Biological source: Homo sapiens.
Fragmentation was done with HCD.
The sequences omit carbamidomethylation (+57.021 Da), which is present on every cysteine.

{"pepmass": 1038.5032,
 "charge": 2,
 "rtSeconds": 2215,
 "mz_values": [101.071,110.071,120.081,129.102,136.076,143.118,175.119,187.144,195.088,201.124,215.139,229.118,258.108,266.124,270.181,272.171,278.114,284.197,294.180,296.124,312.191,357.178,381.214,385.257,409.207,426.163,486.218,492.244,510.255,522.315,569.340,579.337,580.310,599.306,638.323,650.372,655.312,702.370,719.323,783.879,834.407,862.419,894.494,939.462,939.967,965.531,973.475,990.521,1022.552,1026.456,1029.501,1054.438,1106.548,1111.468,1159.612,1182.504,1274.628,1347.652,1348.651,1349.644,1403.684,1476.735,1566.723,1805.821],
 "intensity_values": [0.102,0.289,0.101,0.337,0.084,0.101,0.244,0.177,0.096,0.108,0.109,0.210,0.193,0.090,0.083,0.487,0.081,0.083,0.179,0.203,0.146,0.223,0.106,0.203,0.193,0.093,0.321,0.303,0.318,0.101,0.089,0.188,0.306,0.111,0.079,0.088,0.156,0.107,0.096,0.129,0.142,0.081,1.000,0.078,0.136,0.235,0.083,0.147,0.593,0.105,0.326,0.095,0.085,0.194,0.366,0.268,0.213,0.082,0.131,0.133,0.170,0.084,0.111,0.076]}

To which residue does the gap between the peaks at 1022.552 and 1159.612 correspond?
The interval measures 137.060 and matches histidine (H), residue mass 137.059.

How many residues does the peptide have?
19 residues.

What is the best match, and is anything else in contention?
[Gln->pyro-Glu]-QSPLTYEDHGAPFAGHLPR
Probability correct: 0.99
Alternatives: none close

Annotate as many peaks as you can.
101.07 is imm Q; 110.07 is imm H; 120.08 is imm F; 136.08 is imm Y; 175.12 is y1; 187.14 is int. LT-CO; 195.09 is int. HG; 215.14 is int. LT; 266.12 is int. HGA; 272.17 is y2; 278.11 is b3-H2O; 294.18 is int. PLT-H2O; 296.12 is b3; 312.19 is int. PLT; 381.21 is a4; 385.26 is y3; 409.21 is b4; 492.24 is b5-H2O; 510.26 is b5; 522.32 is y4; 579.34 is y5; 580.31 is y11++; 650.37 is y6; 655.31 is b6-H2O; 719.32 is int. PLTYED; 783.88 is y14++; 834.41 is y15++; 894.49 is y8; 939.46 is y17++; 939.97 is y17++ M+1; 965.53 is y9; 1022.55 is y10; 1026.46 is a9; 1029.50 is precursor-H2O++; 1054.44 is b9; 1111.47 is b10; 1159.61 is y11; 1182.50 is b11; 1274.63 is y12; 1403.68 is y13

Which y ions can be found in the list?
y1, y2, y3, y4, y5, y6, y8, y9, y10, y11, y12, y13, y14, y15 and y17.

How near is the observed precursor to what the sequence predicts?
The deviation from the calculated m/z of 1038.5003 is +2.8 ppm.

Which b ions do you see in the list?
b3, b4, b5, b9, b10 and b11.